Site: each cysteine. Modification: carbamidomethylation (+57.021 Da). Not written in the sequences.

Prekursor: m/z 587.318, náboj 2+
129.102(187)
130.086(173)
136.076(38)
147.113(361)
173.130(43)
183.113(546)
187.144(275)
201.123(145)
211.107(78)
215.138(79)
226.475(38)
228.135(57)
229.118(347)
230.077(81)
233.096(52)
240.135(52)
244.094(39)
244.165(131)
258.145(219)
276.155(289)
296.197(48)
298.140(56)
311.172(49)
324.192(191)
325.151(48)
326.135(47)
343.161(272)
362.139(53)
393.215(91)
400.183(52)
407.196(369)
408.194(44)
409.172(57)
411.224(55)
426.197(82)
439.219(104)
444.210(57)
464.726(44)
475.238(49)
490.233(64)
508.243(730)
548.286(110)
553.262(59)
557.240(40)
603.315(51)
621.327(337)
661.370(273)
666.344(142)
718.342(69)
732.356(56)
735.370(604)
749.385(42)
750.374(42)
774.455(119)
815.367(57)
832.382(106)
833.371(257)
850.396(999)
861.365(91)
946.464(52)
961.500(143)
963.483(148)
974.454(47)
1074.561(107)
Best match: VGDQIIEMIR (prob. 90%)
PTMs: none; Molecular formula: C50H88N14O16S; Calculated monoisotopic mass: 1172.6223 Da; Share of listed intensity explained: 9%; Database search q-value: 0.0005; Observed mass: 1172.621 Da; Residues the ladder does not order: G2-Q4, E7-R10
Explained peaks: 129.102 is a(2), 400.183 is b(4), 548.286 is y(4), 661.370 is y(5), 774.455 is y(6), 1074.561 is y(9)

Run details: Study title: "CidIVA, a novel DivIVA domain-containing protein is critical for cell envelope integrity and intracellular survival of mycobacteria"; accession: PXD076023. FLAG immunoprecipitation from cell lysates; reduction with TCEP, alkylation with iodoacetamide, trypsin digestion 16 h at 37 °C, C18 cleanup; LC-MS/MS on Orbitrap, Proteome Discoverer results. Recorded for this sample: organism: Mycobacterium smegmatis; material: cell lysate immunoprecipitate; treatment: anti-FLAG pull-down; time: 12 h growth. For digestion, trypsin was used. Fragmentation by HCD; spectra measured on orbitrap.